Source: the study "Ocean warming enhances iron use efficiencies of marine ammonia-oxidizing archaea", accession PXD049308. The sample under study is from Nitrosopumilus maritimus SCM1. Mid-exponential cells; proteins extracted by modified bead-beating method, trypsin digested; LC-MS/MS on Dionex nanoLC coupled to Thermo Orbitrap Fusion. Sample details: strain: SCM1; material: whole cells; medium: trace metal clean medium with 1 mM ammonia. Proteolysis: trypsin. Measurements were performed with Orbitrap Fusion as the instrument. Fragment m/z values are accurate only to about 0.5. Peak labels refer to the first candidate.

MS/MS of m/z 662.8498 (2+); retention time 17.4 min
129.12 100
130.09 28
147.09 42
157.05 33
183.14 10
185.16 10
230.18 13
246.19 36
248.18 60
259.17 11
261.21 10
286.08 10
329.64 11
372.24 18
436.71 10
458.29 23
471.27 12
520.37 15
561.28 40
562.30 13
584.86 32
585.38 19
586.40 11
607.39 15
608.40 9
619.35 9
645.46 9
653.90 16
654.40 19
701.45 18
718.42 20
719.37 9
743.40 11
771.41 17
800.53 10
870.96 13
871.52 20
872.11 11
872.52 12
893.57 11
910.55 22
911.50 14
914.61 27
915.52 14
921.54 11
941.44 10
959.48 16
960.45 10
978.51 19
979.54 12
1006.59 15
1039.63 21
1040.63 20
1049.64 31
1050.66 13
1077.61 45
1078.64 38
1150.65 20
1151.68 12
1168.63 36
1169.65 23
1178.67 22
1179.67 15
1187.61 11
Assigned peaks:
147.09  y1
248.18  y2
607.39  y5
910.55  y7
1039.63  y8
520.37  y8^2+
1168.63  y9
584.86  y9^2+
157.05  b2
286.08  b3
718.42  b6
978.51  b8
1077.61  b9
1178.67  b10
230.18  y2-H2O
893.57  y7-NH3
701.45  b6-NH3
129.12  a2
1150.65  y9-H2O or a10
653.90  p-H2O^2+
719.37  b6 M+1
911.50  y7 M+1
979.54  b8 M+1
1078.64  b9 M+1
1169.65  y9 M+1
1179.67  b10 M+1
Peptide call: GVEEFRPYVTK 0.99
Calculated mass: 1323.6823 Da; Precursor neutral mass: 1323.685 Da; Stretches of unproven order: G1-V2, F5-R6, P7-Y8